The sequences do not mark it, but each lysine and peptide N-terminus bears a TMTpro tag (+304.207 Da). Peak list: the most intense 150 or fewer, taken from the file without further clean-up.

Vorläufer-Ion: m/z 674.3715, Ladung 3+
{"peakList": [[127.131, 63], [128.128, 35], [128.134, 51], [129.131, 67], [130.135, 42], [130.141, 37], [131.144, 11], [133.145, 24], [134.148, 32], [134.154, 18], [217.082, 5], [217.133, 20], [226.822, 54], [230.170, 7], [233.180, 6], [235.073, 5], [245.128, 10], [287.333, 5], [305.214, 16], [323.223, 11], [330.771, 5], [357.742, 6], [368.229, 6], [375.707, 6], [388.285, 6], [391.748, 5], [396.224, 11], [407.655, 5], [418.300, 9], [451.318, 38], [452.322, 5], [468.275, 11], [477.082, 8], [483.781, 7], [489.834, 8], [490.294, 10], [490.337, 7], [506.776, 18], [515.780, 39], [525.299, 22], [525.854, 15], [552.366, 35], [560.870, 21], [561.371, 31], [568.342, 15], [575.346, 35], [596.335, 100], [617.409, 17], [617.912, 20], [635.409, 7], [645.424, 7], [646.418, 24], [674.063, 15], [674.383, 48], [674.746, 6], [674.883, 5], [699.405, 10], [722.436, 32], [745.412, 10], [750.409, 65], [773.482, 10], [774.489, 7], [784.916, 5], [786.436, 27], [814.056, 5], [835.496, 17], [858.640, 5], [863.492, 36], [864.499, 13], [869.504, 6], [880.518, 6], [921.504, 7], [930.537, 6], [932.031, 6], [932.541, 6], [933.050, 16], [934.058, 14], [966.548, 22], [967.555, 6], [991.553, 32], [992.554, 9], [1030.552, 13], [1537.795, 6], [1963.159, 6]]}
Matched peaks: 451.318 y1 | 552.366 y2 | 699.405 y3 | 786.436 y4 | 1030.552 y6 | 515.780 y6++ | 468.275 b1 | 525.299 b2 | 596.335 b3 | 750.409 b5 | 863.492 b6 | 991.553 b7 | 722.436 y4-CH4SO | 869.504 y5-CH4SO | 483.781 y6-CH4SO++ | 506.776 y6-H2O++ | 568.342 a3 | 835.496 a6 | 217.133 int PF-CO | 235.073 int SM[Oxidation] | 245.128 int PF | 396.224 int PGLQ | 305.214 tag ion | 127.131 reporter ion | 128.128 reporter ion | 128.134 reporter ion | 129.131 reporter ion | 130.135 reporter ion | 130.141 reporter ion | 131.144 reporter ion | 133.145 reporter ion | 134.148 reporter ion | 134.154 reporter ion | 452.322 y1 isotope | 864.499 b6 isotope | 992.554 b7 isotope
Matches: {"YGAPGLQPFSM[Oxidation]TK": "99%"}
Elemental formula: C80[13C]14H147N17[15N]4O25S
Theoretical neutral mass: 2020.0949 Da
Share of listed intensity explained: 64%
Protein: Copper-containing nitrite reductase (Bd2608, Q6MK08)
Species: Bdellovibrio bacteriovorus
Measured neutral mass: 2020.093 Da
Order not fixed by the main ion series: P4-G5, P8-F9

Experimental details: Organism(s): Bdellovibrio bacteriovorus HD100. Experimental condition: strain: HD100 and K-12 MG1655; material: cell pellet; genotype: wild type; medium: Ca/HEPES buffer. Protein digestion was performed with trypsin. Tandem mass spectra were obtained on Orbitrap Fusion Lumos.